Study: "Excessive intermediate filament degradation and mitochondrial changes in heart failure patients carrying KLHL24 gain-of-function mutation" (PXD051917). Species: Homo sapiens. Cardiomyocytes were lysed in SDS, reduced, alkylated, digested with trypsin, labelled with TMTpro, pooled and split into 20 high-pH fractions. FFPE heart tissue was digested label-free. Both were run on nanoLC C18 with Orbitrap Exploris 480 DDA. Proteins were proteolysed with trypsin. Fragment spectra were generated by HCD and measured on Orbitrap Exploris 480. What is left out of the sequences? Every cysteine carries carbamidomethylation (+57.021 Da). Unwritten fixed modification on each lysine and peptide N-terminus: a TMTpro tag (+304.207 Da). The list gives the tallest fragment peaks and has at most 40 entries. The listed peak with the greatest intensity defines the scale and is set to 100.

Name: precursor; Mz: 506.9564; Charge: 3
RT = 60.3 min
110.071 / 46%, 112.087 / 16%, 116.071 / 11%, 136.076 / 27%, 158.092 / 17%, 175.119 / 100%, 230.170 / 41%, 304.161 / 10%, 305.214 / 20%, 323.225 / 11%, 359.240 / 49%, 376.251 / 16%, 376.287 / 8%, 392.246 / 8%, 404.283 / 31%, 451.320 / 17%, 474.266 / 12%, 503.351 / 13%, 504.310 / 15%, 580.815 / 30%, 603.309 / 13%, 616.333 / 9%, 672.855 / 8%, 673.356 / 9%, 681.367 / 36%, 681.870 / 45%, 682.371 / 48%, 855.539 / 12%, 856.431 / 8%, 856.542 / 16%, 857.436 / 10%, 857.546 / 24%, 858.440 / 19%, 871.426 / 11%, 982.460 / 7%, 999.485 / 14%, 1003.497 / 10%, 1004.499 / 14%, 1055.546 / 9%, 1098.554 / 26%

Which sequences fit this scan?
1) VVQEREDALR, 99%

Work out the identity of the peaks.
175.119 y1, 359.240 y3, 474.266 y4, 603.309 y5, 404.283 b1, 503.351 b2, 580.815 b7++, 616.333 b8++, 158.092 y1-NH3, 871.426 y7-NH3, 999.485 y8-NH3, 1098.554 y9-NH3, 376.287 a1, 112.087 imm. R-NH3, 305.214 tag ion